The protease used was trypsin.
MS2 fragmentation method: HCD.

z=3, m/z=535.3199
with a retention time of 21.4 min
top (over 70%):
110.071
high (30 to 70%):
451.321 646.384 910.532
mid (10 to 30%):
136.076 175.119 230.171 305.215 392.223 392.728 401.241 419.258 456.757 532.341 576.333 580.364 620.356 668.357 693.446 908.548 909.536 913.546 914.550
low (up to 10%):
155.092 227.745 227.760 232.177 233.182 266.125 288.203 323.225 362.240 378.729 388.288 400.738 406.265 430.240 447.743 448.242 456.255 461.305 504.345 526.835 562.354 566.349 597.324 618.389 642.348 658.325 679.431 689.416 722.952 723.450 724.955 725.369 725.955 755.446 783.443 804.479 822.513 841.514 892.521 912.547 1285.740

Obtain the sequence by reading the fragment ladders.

Neutral mass 1602.938 Da (precursor m/z 535.3199, 3+).

y ions: C-terminus first, starting mass water plus a proton (19.018):
y1 451.321: +432.303 = K(+304.21)
y2 580.364: +129.043 = E
y3 693.446: +113.082 = L/I
Whole peptide (MH+) minus the last y ion: 910.50 = residues not identified by this step

b fragments, read from the N-terminus, starting with one proton (1.007):
b1 419.258: +418.251 = N with the terminal +304.21
b2 532.341: +113.083 = L/I
b3 646.384: +114.043 = N
b4 783.443: +137.059 = H

Between the cleavages of b 783.443 and y 693.446, by the precursor mass: 128.06 = Q

The peptide in the match is [TMTpro]-NINHQLEK[TMTpro], at 1602.934 Da by calculation. The masses do not tell L from I, so that choice is not read from the ladders.

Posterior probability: 99%
Peak assignments: 110.07 -> immonium H | 266.13 -> int HQ | 305.22 -> intact tag | 392.22 -> b4^2+ | 419.26 -> b1 | 447.74 -> b5-17^2+ | 451.32 -> y1 | 456.26 -> b5^2+ | 504.35 -> a2 | 532.34 -> b2 | 562.35 -> y2-18 | 580.36 -> y2 | 618.39 -> a3 | 646.38 -> b3 | 693.45 -> y3 | 755.45 -> a4 | 783.44 -> b4 | 804.48 -> y4-17
Probably mixed in: [TMTpro]-GVDLQENNPASR, charge 3, m/z 535.28; its peaks: 175.12 -> y1 | 430.24 -> y4 | 461.31 -> b2 | 576.33 -> b3 | 658.33 -> y6 | 689.42 -> b4